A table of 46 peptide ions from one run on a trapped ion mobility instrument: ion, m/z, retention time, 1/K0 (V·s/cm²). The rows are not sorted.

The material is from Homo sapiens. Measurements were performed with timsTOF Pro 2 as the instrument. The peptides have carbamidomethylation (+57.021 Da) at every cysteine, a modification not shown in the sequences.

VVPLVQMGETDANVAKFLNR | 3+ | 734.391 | 51.9 min | 0.995
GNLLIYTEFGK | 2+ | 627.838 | 47.0 min | 0.947
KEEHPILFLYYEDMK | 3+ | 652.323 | 45.1 min | 0.856
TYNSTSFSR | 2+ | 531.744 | 12.0 min | 0.846
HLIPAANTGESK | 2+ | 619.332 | 11.2 min | 0.938
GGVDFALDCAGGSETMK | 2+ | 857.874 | 36.1 min | 1.046
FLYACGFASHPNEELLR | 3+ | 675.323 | 41.8 min | 0.935
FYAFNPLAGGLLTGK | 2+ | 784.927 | 56.8 min | 1.054
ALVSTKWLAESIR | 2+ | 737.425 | 42.0 min | 1.100
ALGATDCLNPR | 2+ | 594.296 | 19.7 min | 0.966
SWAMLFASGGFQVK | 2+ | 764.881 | 55.9 min | 1.031
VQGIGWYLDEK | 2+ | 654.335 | 42.8 min | 0.979
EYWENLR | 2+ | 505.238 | 28.6 min | 0.872
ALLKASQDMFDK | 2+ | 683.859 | 27.5 min | 1.021
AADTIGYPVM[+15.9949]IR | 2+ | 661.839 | 34.8 min | 0.947
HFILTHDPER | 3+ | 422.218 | 14.2 min | 0.781
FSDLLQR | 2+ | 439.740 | 24.1 min | 0.818
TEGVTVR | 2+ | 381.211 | 8.4 min | 0.758
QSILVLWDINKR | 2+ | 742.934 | 48.6 min | 1.080
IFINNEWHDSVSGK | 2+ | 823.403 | 29.9 min | 1.093
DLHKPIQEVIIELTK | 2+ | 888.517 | 50.7 min | 1.170
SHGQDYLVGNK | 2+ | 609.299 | 10.5 min | 0.898
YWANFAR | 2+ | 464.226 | 29.2 min | 0.840
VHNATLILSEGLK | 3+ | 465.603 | 32.0 min | 0.798
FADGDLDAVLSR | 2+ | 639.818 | 42.0 min | 0.943
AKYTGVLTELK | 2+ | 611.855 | 26.6 min | 0.947
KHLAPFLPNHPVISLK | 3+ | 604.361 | 42.5 min | 0.905
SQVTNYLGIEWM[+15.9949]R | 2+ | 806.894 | 46.0 min | 1.046
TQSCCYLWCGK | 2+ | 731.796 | 28.4 min | 0.993
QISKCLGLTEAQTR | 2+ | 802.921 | 19.1 min | 1.070
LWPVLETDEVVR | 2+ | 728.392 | 50.7 min | 1.008
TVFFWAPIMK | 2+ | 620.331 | 57.2 min | 0.932
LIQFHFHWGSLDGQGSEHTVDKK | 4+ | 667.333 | 36.9 min | 0.902
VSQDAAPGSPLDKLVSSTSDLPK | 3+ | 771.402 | 45.4 min | 0.999
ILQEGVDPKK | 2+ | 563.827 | 10.1 min | 0.894
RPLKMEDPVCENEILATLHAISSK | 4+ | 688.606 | 50.3 min | 0.939
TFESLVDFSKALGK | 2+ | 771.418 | 50.3 min | 1.098
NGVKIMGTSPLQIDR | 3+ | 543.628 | 34.1 min | 0.792
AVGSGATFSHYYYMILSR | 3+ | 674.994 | 49.4 min | 0.883
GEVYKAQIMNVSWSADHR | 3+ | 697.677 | 31.3 min | 0.979
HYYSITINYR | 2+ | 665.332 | 27.9 min | 1.001
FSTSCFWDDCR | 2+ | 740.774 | 38.6 min | 0.988
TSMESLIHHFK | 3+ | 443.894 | 28.6 min | 0.758
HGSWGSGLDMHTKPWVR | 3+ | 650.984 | 27.3 min | 0.905
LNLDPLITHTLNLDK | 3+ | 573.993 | 51.6 min | 0.852
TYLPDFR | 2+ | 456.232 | 33.7 min | 0.835